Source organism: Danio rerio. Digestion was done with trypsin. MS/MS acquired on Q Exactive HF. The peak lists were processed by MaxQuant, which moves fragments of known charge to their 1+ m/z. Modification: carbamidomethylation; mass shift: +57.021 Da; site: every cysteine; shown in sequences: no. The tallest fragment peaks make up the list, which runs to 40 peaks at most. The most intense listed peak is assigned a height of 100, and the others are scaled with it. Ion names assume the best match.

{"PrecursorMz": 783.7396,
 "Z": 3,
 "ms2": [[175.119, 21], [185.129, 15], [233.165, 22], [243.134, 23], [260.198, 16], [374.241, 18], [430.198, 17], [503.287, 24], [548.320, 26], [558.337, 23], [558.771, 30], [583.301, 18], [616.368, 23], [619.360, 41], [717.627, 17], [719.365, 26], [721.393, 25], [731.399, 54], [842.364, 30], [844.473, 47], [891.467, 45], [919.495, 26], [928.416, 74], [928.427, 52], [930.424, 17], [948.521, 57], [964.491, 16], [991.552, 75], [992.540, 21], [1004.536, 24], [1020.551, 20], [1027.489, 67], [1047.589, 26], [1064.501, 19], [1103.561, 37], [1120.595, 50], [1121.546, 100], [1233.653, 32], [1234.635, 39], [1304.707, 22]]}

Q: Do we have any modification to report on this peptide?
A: Yes, it carries oxidation on M2.

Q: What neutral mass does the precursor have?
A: Computed: 2348.197 Da. Method: (m/z − 1.00728) × 3.

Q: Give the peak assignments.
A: 260.198 y2 +IK, 374.241 y3 +N, 503.287 y4 +E, 616.368 y5 +I, 731.399 y6 +D, 844.473 y7 +L, 991.552 y8 +F, 1120.595 y9 +E, 1233.653 y10 +L, 1304.707 y11 +A, 1103.561 y9-NH3, 842.364 b7-NH3, 928.416 b8-H2O, 1027.489 b9-H2O, 185.129 int(AL), 243.134 int(LE), 430.198 int(ENVS)

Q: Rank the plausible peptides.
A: QM[Oxidation]QLENVSVALEFLDIENIK (near certain, 99%)

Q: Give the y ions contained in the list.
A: y2, y3, y4, y5, y6, y7, y8, y9, y10 and y11.

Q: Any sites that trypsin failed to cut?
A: None present.